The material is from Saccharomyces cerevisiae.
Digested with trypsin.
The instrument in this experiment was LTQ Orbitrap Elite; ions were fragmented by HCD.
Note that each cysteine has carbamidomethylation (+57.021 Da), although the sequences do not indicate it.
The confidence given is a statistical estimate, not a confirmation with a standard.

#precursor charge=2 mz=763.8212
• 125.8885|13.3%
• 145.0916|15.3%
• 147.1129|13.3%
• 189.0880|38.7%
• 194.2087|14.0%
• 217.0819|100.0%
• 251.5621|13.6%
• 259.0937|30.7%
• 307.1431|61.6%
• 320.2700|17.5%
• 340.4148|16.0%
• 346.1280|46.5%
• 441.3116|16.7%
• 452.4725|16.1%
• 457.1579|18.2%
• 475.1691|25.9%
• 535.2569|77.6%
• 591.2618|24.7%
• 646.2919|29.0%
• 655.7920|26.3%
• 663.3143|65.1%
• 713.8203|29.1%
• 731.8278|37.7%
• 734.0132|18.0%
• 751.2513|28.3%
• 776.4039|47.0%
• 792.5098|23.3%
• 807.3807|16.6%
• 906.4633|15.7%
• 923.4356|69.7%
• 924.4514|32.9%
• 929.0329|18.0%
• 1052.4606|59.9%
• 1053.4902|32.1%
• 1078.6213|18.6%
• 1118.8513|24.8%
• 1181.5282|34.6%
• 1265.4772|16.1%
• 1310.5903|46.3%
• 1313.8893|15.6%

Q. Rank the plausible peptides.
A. SEEEEM[Oxidation]LQK[Succinyl]CK [0.90]

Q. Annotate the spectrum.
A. [(217.0819, "b2"), (535.2569, "y3"), (923.4356, "y6"), (663.3143, "y4"), (307.1431, "y2"), (1052.4606, "y7"), (776.4039, "y5"), (346.1280, "b3"), (189.0880, "a2"), (731.8278, "precursor-CH4SO^2"), (1181.5282, "y8"), (259.0937, "internal EE"), (646.2919, "y4-NH3"), (751.2513, "b6"), (655.7920, "y9^2"), (475.1691, "b4"), (591.2618, "y8^2"), (457.1579, "b4-H2O"), (147.1129, "y1")]

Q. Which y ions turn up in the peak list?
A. y1, y2, y3, y4, y5, y6, y7, y8 and y9.

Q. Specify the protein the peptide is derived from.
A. Malate dehydrogenase, mitochondrial (MDH1, P17505), residues 307 to 317.